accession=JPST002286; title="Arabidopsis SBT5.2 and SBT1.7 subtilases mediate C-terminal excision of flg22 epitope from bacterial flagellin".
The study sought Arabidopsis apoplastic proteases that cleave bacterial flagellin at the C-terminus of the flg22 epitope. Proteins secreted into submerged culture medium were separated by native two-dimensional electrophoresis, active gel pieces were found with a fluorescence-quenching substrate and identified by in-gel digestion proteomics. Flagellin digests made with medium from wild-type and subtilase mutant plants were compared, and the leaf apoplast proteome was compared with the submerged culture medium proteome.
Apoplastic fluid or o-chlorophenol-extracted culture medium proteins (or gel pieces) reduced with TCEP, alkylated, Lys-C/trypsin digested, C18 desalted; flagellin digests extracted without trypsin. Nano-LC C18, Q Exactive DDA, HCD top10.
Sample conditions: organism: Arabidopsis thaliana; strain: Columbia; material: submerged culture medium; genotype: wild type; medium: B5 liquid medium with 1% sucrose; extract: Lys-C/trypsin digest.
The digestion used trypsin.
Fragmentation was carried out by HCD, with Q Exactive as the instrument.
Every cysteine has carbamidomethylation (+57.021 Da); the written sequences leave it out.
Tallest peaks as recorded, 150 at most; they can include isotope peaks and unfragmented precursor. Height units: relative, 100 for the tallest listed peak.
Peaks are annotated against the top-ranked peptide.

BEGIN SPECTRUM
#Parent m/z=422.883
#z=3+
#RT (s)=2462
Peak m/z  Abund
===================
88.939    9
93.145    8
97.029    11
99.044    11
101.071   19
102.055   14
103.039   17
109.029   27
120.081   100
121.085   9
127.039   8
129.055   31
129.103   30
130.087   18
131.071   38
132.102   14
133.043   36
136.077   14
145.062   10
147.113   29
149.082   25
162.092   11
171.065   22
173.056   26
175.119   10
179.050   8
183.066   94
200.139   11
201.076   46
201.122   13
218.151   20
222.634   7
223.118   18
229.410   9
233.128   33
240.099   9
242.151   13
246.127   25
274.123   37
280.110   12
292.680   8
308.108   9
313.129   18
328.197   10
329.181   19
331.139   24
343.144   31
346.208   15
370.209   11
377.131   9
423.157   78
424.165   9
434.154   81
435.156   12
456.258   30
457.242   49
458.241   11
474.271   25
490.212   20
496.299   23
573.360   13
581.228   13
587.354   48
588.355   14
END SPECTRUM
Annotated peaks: 147.113: y1 +K, 218.151: y2 +A, 346.208: y3 +Q, 474.271: y4 +Q, 587.354: y5 +I, 274.123: b2 +CL, 434.154: b3 +C, 581.228: b4 +F, 129.103: y1-H2O, 130.087: y1-NH3, 200.139: y2-H2O, 201.122: y2-NH3, 328.197: y3-H2O, 329.181: y3-NH3, 456.258: y4-H2O, 457.242: y4-NH3, 133.043: a1, 246.127: a2, 370.209: int IQQ, 101.071: imm(Q), 120.081: imm(F), 121.085: imm(F) 13C, 435.156: b3 13C, 588.355: y5 13C
Likeliest peptide: CLCFVIQQAK
Confidence: firm, 99%
Mods: only the fixed ones; Explained intensity: 45%; Cleavages seen: 8 of 9; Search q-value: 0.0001; Neutral mass: 1265.627 Da; Residues whose order the peaks leave open: C1-L2